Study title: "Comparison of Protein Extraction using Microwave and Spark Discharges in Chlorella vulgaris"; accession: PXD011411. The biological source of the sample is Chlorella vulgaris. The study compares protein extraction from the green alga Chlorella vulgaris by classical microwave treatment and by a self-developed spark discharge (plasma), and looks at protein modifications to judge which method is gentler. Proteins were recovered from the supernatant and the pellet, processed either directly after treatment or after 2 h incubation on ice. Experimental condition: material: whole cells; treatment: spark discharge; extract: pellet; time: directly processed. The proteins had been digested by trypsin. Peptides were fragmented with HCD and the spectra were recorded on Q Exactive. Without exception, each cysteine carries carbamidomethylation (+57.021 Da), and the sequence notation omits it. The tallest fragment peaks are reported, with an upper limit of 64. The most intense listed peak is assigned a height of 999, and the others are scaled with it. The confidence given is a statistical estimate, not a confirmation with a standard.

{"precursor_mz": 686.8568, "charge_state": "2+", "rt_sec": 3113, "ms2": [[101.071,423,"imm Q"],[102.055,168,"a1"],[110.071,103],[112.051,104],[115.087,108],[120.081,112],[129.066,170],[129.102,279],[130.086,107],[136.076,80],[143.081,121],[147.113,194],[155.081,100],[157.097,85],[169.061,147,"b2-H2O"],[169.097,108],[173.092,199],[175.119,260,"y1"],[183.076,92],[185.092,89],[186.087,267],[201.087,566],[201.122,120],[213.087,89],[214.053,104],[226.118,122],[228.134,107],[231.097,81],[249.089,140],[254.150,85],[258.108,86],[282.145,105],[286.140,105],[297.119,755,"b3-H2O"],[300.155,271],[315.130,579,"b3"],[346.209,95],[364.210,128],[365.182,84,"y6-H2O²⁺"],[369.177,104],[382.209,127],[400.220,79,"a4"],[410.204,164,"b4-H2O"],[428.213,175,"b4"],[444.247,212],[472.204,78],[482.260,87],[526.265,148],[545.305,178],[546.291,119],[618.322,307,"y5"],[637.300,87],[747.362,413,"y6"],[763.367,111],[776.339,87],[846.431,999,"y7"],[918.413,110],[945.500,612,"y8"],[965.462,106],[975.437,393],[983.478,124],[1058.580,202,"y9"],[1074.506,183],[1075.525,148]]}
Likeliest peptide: EGQLVVESEQVR 0.99
Molecular formula: C57H97N17O22; Calculated mass: 1371.6994 Da; Explained intensity: 44%; Bond coverage: 6 of 11; Protein: F-ATPase gamma subunit (D9Q98_000222, A0A9D4TY13); Location: 253-264; Species: Chlorella vulgaris; Precursor neutral mass: 1371.699 Da
Looks chimeric with: EAVVGAADDAEGAAK/2 at m/z 687.33, with y1 147.113, b2 201.087, b3 300.155, y4 346.209, y6 546.291, y8 776.339, y10 918.413, y11 975.437, y12 1074.506